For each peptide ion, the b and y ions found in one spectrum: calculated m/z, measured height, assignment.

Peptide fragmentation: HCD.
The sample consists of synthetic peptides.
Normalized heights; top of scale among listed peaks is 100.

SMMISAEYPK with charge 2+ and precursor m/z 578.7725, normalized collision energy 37
147.1128 13 y1
219.0798 76 b2
244.1656 100 y2
350.1203 17 b3
407.2289 32 y3
536.2715 10 y4
607.3086 12 y5
694.3406 56 y6
807.4247 29 y7
938.4652 24 y8

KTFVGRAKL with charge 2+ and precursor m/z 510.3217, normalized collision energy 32
132.1019 1 y1
230.1499 9 b2
260.1969 4 y2
377.2183 2 b3
395.7503 4 y7(2+)
444.7743 8 b8(2+)
446.2742 6 y8(2+)
476.2867 2 b4
544.3566 25 y5
643.4250 29 y6
760.4464 12 b7
790.4934 90 y7
891.5411 100 y8

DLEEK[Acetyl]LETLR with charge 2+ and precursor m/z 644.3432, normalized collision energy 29
175.1190 19 y1
229.1183 69 b2
288.2030 15 y2
358.1609 25 b3
389.2507 51 y3
401.2451 12 y6(2+)
465.7664 4 y7(2+)
487.2035 11 b4
518.2933 82 y4
530.2877 9 y8(2+)
586.8297 4 y9(2+)
631.3774 100 y5
657.3090 15 b5
770.3931 7 b6
801.4829 67 y6
899.4357 2 b7
930.5255 98 y7
1059.5681 83 y8

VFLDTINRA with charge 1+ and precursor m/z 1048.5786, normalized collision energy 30
246.1561 4 y2
247.1441 7 b2
360.1990 3 y3
473.2831 2 y4
475.2551 6 b4
574.3307 100 y5
576.3028 10 b5
689.3577 8 y6
959.5309 13 b8

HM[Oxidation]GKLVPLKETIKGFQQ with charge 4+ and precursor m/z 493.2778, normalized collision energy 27
147.0764 41 y1
285.1016 9 b2
292.1547 9 b5(2+)
341.6889 100 b6(2+)
383.8865 14 b10(3+)
390.2153 9 b7(2+)
417.5690 5 b11(3+)
430.2468 5 y11(3+)
446.7573 32 b8(2+)
455.2637 18 b12(3+)
470.2180 23 b4
497.9620 9 b13(3+)
510.8048 23 b9(2+)
516.9692 9 b14(3+)
539.7982 5 y9(2+)
565.9920 18 b15(3+)
575.3260 14 b10(2+)
583.3021 18 b5
607.3198 9 y5
608.6782 64 b16(3+)
625.8499 14 b11(2+)
644.8666 50 y11(2+)
682.3705 55 b6
720.4039 5 y6
821.4516 9 y7

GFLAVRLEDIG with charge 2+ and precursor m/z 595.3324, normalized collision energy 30
189.1234 15 y2
205.0972 32 b2
304.1503 2 y3
318.1812 24 b3
389.2183 10 b4
501.2744 30 b9(2+)
644.3879 6 b6
702.3781 17 y6
757.4719 4 b7
801.4465 34 y7
872.4836 54 y8
886.5145 15 b8
985.5677 15 y9
1001.5414 100 b9

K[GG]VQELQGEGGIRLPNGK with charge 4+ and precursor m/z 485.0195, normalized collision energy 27
147.1128 3 y1
204.1343 4 y2
235.6397 1 b3(2+)
300.1610 3 b4(2+)
342.2136 7 b2
342.7112 4 y6(2+)
356.7030 2 b5(2+)
409.2264 1 y12(3+)
415.2299 5 y4
427.7640 1 y8(2+)
446.9211 3 y13(3+)
456.2747 19 y9(2+)
470.2722 11 b3
520.7960 6 y10(2+)
528.3140 3 y5
549.3067 100 y11(2+)
599.3148 48 b4
613.3360 47 y12(2+)
669.8781 9 y13(2+)
684.4152 4 y6
712.3988 16 b5
734.3994 5 y14(2+)
840.4574 1 b6
854.5207 1 y8
911.5421 6 y9
1040.5847 1 y10
1097.6062 1 y11

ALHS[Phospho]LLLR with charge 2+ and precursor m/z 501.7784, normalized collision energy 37
175.1190 100 y1
185.1284 8 b2
288.2030 30 y2
322.1874 22 b3
401.2871 26 y3
409.7178 88 y6(2+)
414.7226 11 b7(2+)
514.3712 51 y4
681.3695 13 y5
828.4379 7 b7